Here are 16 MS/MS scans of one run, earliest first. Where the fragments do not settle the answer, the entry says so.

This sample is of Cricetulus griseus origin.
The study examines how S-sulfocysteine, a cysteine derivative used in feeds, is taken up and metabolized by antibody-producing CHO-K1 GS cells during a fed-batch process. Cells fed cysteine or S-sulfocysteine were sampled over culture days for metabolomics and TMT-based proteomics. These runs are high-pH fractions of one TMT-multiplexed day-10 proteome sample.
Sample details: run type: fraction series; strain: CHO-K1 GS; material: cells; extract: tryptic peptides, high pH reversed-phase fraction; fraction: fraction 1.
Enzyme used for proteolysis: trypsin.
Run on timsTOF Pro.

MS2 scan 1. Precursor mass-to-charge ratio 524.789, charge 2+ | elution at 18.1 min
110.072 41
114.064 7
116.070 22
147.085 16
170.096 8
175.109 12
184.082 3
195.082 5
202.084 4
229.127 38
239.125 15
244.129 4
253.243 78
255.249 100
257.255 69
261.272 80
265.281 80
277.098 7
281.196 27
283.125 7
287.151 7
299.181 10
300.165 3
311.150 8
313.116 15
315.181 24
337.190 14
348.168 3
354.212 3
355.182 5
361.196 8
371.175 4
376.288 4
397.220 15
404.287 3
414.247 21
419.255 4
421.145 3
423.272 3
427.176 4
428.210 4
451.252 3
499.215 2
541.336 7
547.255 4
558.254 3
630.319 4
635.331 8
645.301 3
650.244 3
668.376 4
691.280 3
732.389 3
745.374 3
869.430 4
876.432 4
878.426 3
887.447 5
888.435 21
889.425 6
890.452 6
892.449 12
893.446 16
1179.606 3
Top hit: (tmtpro)-NSEPAAR (confidence 0.90)
Matched intensity: 12%; Order not fixed by the main ion series: S2-E3, A5-R7
Ions assigned: 229.127 is y2-NH3 | 299.181 is y3-H2O | 300.165 is y3-NH3 | 397.220 is y4-NH3 | 414.247 is y4 | 419.255 is b1 | 630.319 is y6 | 635.331 is b3 | 732.389 is b4

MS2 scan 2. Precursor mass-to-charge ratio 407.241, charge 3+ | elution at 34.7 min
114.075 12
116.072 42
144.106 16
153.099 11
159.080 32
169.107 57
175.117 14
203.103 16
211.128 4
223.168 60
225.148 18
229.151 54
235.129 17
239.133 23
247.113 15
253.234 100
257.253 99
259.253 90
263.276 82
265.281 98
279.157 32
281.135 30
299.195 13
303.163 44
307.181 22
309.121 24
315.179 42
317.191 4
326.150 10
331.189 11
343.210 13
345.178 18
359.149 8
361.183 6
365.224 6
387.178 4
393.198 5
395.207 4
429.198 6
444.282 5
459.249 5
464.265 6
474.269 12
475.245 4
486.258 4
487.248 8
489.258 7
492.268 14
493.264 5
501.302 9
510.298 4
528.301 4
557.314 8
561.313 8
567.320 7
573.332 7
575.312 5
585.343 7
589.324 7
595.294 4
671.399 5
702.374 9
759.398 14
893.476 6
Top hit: (tmtpro)-RGEVLEGR (confidence 0.90)
Matched intensity: 5%; Order not fixed by the main ion series: E6-G7
Ions assigned: 175.117 is y1 | 361.183 is y3 | 474.269 is y4 | 501.302 is b2-NH3 | 573.332 is y5 | 702.374 is y6 | 759.398 is y7

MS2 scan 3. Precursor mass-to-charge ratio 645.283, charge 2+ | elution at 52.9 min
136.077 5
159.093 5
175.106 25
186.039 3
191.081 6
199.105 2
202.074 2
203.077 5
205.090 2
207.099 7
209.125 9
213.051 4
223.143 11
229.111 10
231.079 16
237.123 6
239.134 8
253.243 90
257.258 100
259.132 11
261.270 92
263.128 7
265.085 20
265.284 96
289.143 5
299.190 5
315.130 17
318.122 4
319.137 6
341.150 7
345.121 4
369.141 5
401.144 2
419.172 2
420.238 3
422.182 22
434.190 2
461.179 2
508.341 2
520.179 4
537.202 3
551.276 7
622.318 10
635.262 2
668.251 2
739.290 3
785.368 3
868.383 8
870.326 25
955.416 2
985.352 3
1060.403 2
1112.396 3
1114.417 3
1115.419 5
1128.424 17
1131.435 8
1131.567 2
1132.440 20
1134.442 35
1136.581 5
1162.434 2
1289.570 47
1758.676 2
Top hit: (tmtpro)-DMAMDSC(cam)R (confidence 0.90)
Matched intensity: 11%; Order not fixed by the main ion series: C7-R8
Ions assigned: 318.122 is y2-NH3 | 420.238 is b1 | 422.182 is y3 | 520.179 is y4-NH3 | 537.202 is y4 | 551.276 is b2 | 622.318 is b3 | 668.251 is y5 | 739.290 is y6 | 868.383 is b5 | 870.326 is y7 | 955.416 is b6

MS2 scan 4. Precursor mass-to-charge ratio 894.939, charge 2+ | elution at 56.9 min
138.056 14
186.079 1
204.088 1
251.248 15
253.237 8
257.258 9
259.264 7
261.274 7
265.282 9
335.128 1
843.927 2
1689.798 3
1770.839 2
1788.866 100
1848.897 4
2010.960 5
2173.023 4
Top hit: (tmtpro)-DSNPEGPGSERGPSV (confidence 0.60); else other (confidence 0.40)
Ions assigned: 1788.866 is precursor

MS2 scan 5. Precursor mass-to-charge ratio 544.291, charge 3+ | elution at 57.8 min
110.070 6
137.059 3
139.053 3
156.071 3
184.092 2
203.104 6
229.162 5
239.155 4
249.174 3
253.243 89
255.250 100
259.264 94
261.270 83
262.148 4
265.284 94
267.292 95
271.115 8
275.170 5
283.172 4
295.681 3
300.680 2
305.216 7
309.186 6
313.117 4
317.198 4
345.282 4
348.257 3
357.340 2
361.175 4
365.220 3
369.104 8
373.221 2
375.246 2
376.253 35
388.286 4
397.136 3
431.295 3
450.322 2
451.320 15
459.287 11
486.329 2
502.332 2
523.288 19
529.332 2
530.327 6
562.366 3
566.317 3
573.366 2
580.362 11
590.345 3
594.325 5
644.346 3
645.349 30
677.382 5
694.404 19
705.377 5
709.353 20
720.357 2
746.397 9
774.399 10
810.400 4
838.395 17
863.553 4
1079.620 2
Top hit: (tmtpro)-AM(ox)ADEVNEK(tmtpro) (confidence 0.99)
Matched intensity: 23%; Order not fixed by the main ion series: none
Ions assigned: 305.216 is cleaved tag | 348.257 is a1 | 376.253 is b1 | 451.320 is y1 | 459.287 is b2-CH4SO | 523.288 is b2 | 530.327 is b3-CH4SO | 580.362 is y2 | 594.325 is b3 | 645.349 is b4-CH4SO | 677.382 is y3-NH3 | 694.404 is y3 | 709.353 is b4 | 774.399 is b5-CH4SO | 810.400 is a5 | 838.395 is b5

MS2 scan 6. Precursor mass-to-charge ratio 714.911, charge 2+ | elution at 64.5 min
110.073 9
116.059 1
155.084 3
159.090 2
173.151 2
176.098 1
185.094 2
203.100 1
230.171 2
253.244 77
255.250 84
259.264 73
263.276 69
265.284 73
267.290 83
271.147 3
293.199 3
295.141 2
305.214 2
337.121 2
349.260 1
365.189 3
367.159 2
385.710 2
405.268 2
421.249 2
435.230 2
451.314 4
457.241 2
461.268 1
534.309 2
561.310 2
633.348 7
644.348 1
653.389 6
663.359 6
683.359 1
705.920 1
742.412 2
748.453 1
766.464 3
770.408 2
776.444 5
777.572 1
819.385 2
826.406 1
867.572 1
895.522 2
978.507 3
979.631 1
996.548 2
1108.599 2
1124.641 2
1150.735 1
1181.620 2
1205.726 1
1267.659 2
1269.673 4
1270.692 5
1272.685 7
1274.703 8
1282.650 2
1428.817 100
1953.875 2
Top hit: (tmtpro)-GATEISDK(tmtpro) (confidence 0.90)
Matched intensity: 19%; Order not fixed by the main ion series: S6-D7
Ions assigned: 305.214 is cleaved tag | 451.314 is y1 | 534.309 is y7^2 | 653.389 is y3 | 663.359 is b4 | 705.920 is precursor-H2O^2 | 748.453 is y4-H2O | 766.464 is y4 | 776.444 is b5 | 895.522 is y5 | 978.507 is b7 | 996.548 is y6 | 1428.817 is precursor

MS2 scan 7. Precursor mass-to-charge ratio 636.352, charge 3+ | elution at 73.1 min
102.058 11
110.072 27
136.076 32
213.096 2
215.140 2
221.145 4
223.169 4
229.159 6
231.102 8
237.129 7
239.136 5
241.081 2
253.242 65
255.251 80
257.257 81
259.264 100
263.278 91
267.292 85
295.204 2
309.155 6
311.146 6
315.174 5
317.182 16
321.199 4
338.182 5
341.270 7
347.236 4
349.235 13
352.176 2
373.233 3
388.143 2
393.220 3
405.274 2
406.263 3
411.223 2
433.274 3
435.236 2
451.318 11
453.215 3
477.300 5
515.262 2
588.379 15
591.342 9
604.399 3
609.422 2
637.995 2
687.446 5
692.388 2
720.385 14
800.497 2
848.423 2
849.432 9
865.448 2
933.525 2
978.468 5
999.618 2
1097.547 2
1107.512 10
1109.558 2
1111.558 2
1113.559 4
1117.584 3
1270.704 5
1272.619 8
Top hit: (tmtpro)-TANEEEEIVHK(tmtpro) (confidence 0.90)
Matched intensity: 14%; Order not fixed by the main ion series: none
Ions assigned: 110.072 is imm H | 406.263 is b1 | 451.318 is y1 | 477.300 is b2 | 588.379 is y2 | 591.342 is b3 | 687.446 is y3 | 692.388 is a4 | 720.385 is b4 | 849.432 is b5 | 978.468 is b6 | 1107.512 is b7

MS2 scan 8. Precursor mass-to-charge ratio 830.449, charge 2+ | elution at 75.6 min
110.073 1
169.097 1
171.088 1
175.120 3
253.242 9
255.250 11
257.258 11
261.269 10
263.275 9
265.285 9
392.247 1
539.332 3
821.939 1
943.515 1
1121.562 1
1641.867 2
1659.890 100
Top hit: (tmtpro)-SPIDSTSEPPAVR (confidence 0.90)
Matched intensity: 62%; Order not fixed by the main ion series: P2-E8, P9-V12
Ions assigned: 175.120 is y1 | 392.247 is b1 | 539.332 is y5 | 821.939 is precursor-NH3^2 | 1121.562 is b8 | 1659.890 is precursor

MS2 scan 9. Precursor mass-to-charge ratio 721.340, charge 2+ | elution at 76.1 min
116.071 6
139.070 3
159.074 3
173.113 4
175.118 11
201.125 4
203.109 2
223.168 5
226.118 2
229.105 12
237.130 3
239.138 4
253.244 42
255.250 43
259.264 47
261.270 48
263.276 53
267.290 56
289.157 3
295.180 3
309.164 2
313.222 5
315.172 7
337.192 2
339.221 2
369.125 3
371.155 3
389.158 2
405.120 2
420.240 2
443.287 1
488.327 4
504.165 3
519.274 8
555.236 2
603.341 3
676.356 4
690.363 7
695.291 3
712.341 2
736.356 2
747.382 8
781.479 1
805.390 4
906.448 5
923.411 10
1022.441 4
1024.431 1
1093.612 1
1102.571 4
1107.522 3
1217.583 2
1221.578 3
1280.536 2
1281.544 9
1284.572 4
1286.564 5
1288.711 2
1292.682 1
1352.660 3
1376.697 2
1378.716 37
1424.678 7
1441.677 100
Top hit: (tmtpro)-DC(cam)DLDIAC(cam)R (confidence 0.90)
Matched intensity: 24%; Order not fixed by the main ion series: C2-D3, L4-D5, I6-A7
Ions assigned: 175.118 is y1 | 389.158 is y3-NH3 | 420.240 is b1 | 519.274 is y4 | 695.291 is b3 | 712.341 is precursor-H2O^2 | 747.382 is y6 | 923.411 is b5 | 1022.441 is y8 | 1107.522 is b7 | 1441.677 is precursor

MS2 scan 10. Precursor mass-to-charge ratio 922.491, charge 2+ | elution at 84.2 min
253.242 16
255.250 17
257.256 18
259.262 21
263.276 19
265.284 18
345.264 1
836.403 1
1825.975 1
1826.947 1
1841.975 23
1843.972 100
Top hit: (tmtpro)-C(cam)QQDSDELLK(tmtpro) (confidence 0.60); else other (confidence 0.40)
Ions assigned: 836.403 is b4 | 1843.972 is precursor

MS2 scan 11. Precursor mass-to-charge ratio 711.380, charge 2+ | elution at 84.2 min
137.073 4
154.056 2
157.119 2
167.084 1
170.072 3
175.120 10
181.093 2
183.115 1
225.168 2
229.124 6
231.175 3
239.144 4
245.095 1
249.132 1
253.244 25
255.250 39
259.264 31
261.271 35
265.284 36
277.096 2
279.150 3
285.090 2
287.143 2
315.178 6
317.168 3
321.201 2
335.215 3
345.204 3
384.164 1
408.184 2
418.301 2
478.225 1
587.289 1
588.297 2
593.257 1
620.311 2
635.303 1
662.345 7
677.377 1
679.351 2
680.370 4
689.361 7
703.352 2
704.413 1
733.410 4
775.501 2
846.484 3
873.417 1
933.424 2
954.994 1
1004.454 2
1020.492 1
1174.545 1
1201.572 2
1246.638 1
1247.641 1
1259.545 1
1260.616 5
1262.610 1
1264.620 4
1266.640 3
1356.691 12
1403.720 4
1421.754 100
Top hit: (tmtpro)-LAEDLSNEAR (confidence 0.90)
Matched intensity: 31%; Order not fixed by the main ion series: E3-D4, S6-A9
Ions assigned: 175.120 is y1 | 418.301 is b1 | 689.361 is y6 | 733.410 is b4 | 846.484 is b5 | 933.424 is y8 | 1004.454 is y9 | 1247.641 is b9 | 1421.754 is precursor

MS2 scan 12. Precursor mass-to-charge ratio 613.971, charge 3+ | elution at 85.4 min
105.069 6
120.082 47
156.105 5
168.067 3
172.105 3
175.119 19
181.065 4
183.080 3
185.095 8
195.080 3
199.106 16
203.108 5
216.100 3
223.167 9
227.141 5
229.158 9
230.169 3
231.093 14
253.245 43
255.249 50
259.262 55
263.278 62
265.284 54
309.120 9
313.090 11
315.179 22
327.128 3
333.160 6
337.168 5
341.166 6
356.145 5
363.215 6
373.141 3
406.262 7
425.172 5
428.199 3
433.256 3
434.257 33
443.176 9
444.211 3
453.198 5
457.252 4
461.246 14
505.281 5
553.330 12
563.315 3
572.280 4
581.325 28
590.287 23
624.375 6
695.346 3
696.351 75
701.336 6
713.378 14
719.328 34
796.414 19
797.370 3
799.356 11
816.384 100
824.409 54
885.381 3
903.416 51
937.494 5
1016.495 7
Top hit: (tmtpro)-EFDQLSPEESQAR (confidence 0.99)
Matched intensity: 53%; Order not fixed by the main ion series: S10-A12
Ions assigned: 120.082 is imm F | 175.119 is y1 | 356.145 is internal PEE | 406.262 is a1 | 434.257 is b1 | 443.176 is internal SPEE | 444.211 is internal DQLS | 461.246 is y4 | 553.330 is a2 | 563.315 is b2-H2O | 572.280 is y5-H2O | 581.325 is b2 | 590.287 is y5 | 696.351 is b3 | 719.328 is y6 | 796.414 is a4 | 799.356 is y7-NH3 | 816.384 is y7 | 824.409 is b4 | 903.416 is y8 | 937.494 is b5 | 1016.495 is y9

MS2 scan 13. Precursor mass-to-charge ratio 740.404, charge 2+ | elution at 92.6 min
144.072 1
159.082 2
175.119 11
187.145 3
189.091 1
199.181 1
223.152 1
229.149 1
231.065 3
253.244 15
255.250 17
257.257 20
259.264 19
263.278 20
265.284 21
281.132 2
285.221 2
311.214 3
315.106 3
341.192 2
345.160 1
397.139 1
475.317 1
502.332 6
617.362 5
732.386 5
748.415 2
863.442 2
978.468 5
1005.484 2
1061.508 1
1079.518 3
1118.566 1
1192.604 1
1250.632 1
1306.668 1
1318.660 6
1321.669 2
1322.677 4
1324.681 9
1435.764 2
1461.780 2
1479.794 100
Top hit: (tmtpro)-GLGTDDDTLIR (confidence 0.90)
Matched intensity: 47%; Order not fixed by the main ion series: G3-D5
Ions assigned: 175.119 is y1 | 475.317 is b2 | 502.332 is y4 | 617.362 is y5 | 732.386 is y6 | 748.415 is b5 | 863.442 is b6 | 978.468 is b7 | 1005.484 is y9 | 1061.508 is b8-H2O | 1079.518 is b8 | 1118.566 is y10 | 1192.604 is b9 | 1479.794 is precursor

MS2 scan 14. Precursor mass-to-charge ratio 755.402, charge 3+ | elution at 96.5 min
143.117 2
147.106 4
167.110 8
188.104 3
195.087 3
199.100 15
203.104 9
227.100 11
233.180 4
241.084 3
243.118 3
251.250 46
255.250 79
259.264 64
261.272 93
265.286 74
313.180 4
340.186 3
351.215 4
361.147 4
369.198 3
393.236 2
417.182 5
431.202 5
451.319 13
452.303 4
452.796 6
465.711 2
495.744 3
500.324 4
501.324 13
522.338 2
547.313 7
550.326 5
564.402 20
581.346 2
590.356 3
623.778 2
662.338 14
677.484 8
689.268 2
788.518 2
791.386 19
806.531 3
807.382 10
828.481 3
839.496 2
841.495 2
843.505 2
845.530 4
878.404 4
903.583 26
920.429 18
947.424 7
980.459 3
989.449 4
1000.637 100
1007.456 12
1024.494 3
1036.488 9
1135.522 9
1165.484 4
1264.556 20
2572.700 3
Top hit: (tmtpro)-NQDEESQEPPELLK(tmtpro) (confidence 0.99)
Matched intensity: 35%; Order not fixed by the main ion series: N1-Q2
Ions assigned: 340.186 is internal PEL | 451.319 is y1 | 452.303 is y5^2 | 547.313 is b2 | 550.326 is internal PPELL | 564.402 is y2 | 662.338 is b3 | 677.484 is y3 | 788.518 is y4-H2O | 791.386 is b4 | 806.531 is y4 | 903.583 is y5 | 920.429 is b5 | 989.449 is b6-H2O | 1000.637 is y6 | 1007.456 is b6 | 1135.522 is b7 | 1264.556 is b8

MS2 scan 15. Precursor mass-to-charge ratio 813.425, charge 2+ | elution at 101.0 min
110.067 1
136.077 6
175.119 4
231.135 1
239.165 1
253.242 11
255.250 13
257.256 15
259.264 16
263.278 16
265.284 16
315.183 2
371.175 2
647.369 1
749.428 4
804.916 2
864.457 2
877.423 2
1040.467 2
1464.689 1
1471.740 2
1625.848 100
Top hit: (tmtpro)-NVEDDYIANLR (confidence 0.90)
Matched intensity: 55%; Order not fixed by the main ion series: N1-E3, Y6-L10
Ions assigned: 136.077 is imm Y | 175.119 is y1 | 647.369 is b3 | 749.428 is y6 | 804.916 is precursor-NH3^2 | 864.457 is y7 | 877.423 is b5 | 1625.848 is precursor

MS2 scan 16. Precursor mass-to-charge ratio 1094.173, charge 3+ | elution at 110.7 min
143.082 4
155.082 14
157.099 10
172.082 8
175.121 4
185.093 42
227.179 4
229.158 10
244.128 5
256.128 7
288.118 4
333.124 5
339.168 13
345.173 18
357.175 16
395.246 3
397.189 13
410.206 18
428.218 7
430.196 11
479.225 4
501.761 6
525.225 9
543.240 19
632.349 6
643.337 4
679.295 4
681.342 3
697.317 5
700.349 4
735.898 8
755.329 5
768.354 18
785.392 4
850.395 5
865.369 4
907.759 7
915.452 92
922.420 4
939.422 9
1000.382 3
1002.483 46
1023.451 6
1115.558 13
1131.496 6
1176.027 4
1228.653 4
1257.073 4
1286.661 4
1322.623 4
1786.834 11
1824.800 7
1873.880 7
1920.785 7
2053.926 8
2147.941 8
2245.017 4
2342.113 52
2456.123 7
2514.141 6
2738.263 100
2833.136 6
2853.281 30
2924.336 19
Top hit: (ac)-AAATADPGAGNPQAGDSSGGDAGGGLLSPGEQELSR (confidence 0.99)
Matched intensity: 77%; Order not fixed by the main ion series: A1-A2, P7-G8, Q13-D16, S18-A22, P29-S35
Ions assigned: 143.082 is internal AA | 155.082 is internal PG | 157.099 is a2 | 175.121 is y1 | 185.093 is b2 | 244.128 is y4-NH3^2 | 256.128 is b3 | 288.118 is internal TAD | 339.168 is b4-H2O | 357.175 is b4 | 410.206 is b5-H2O | 428.218 is b5 | 525.225 is b6-H2O | 543.240 is b6 | 643.337 is y12^2 | 679.295 is b8-H2O | 697.317 is b8 | 700.349 is y14^2 | 768.354 is b9 | 915.452 is y8 | 939.422 is b11 | 1002.483 is y9 | 1115.558 is y10 | 1228.653 is y11 | 1257.073 is y27^2 | 1786.834 is y19 | 1873.880 is y20 | 1920.785 is b23-H2O | 2147.941 is b26-H2O | 2245.017 is y24 | 2342.113 is y25 | 2456.123 is y26 | 2738.263 is y30 | 2853.281 is y31 | 2924.336 is y32